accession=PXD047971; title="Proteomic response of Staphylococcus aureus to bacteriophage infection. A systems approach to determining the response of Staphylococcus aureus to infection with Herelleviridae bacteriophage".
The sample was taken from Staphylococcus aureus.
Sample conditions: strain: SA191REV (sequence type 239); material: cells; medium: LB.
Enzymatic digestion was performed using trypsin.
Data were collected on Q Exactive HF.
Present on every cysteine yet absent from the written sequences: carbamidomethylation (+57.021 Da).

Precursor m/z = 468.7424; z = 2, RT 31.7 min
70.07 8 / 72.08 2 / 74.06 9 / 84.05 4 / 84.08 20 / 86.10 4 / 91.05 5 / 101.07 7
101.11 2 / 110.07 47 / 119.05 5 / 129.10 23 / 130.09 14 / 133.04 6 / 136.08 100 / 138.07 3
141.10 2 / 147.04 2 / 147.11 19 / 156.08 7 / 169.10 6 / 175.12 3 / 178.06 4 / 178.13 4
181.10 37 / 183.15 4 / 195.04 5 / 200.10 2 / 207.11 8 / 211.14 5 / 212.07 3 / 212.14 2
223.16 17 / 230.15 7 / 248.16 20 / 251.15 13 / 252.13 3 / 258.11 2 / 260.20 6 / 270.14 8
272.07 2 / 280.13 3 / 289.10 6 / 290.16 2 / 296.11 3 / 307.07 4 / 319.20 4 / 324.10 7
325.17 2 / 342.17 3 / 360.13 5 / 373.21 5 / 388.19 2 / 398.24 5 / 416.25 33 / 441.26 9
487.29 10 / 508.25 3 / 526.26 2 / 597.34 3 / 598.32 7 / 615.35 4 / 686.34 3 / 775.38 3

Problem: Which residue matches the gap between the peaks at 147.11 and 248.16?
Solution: Subtraction gives 101.05, which matches the residue mass of threonine (T) (101.05).

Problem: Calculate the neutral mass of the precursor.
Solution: 935.470 Da. Working: subtract the proton mass 1.00728 from the m/z, then multiply by 2.

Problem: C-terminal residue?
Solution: Lysine, written K.

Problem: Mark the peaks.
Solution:
- y1 +K, 147.11
- y2 +T, 248.16
- y6, 686.34
- b2 +HL, 251.15
- b5 +SST, 526.26
- y1-H2O, 129.10
- y1-NH3, 130.09
- y2-H2O, 230.15
- b5-H2O, 508.25
- a2, 223.16
- immonium T, 74.06
- immonium K-NH3, 84.08
- immonium L/I, 86.10
- immonium K, 101.11
- immonium H, 110.07
- immonium Y, 136.08

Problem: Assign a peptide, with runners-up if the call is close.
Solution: HLSSTYTK
How sure: very likely
Other contenders: n/a

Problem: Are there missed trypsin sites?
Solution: None present.

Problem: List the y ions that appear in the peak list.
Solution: y1, y2 and y6.

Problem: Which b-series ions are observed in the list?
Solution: b2 and b5.